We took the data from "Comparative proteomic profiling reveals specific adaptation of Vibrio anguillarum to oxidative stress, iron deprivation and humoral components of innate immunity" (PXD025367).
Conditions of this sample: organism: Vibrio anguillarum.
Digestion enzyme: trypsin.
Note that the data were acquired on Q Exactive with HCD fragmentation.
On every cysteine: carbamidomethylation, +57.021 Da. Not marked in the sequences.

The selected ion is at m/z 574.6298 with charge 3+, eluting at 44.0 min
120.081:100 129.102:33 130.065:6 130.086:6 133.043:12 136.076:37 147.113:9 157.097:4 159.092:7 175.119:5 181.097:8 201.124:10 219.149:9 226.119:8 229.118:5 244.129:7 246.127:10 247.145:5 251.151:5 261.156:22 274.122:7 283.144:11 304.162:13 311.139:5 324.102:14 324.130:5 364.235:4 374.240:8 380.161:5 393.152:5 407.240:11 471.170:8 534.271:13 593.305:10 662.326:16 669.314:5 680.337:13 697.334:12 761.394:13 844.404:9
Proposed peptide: (carb)-ILHGESVVFYCLNK
Reliability: 0.90
Error: +4.0 ppm; Explained intensity: 84%
Fragment assignments:
mz,ion
147.113,y1
261.156,y2
374.240,y3
534.271,y4
697.334,y5
844.404,y6
157.097,b1
407.240,b3
593.305,b5
680.337,b6
130.086,y1-17
244.129,y2-17
662.326,b6-18
761.394,b7-18
129.102,a1
219.149,internal VF-28
246.127,internal CL-28
247.145,internal VF
251.151,internal LH
274.122,internal CL
283.144,internal FY-28
311.139,internal FY
324.102,internal YC
324.130,internal HGE
471.170,internal FYC
120.081,imm F
133.043,imm C(cam)
136.076,imm Y